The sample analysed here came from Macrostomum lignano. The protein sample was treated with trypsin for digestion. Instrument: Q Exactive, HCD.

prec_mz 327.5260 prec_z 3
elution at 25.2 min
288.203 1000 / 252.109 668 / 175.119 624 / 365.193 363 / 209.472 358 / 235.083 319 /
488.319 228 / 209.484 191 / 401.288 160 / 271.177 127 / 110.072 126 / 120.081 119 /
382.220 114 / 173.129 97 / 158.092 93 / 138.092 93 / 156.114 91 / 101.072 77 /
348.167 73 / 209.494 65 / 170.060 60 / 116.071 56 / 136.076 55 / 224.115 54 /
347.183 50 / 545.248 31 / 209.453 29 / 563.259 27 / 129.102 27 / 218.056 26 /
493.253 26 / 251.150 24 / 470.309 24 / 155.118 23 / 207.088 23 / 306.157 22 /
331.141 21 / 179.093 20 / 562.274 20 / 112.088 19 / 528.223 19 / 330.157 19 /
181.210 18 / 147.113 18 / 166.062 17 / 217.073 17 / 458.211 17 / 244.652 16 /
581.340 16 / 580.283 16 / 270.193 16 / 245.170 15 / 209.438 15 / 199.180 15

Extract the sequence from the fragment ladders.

The precursor at m/z 327.5260, charge 3+, has a neutral mass of 979.556 Da.

y series, read from the C-terminus, beginning at water plus a proton (19.018):
y1 175.119: +156.101 = R
y2 288.203: +113.084 = L/I
y3 401.288: +113.085 = L/I
y4 488.319: +87.031 = S
What is left from the last y ion to MH+: 492.24 = a stretch of undetermined residues

The b series is read from the N-terminus and starts from a proton (1.007):
b2 252.109: +251.102 = a gap that could be H + N
b3 365.193: +113.084 = L/I
b4 493.253: +128.060 = Q
b5 580.283: +87.030 = S
Step from the last b ion to MH+ less water: 382.27 = a stretch of undetermined residues

That gives {251.102}LQSLLR; these steps do not settle the rest. Each L may be isoleucine.

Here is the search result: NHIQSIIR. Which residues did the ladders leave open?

Gap 251.102 -> NH (251.102)
Whole peptide: calculated 979.556 Da, measured 979.556.

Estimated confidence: 0.99
Assigned peaks:
y2 288.203
b2 252.109
y1 175.119
b3 365.193
b2-NH3 235.083
y4 488.319
y3 401.288
y2-NH3 271.177
H immonium 110.072
y1-NH3 158.092
Q immonium 101.072
b3-NH3 348.167
a2 224.115
b5-NH3 563.259
b4 493.253
int(HI) 251.150
y4-H2O 470.309
b5-H2O 562.274
R-NH3 immonium 112.088
b5 580.283
y2-H2O 270.193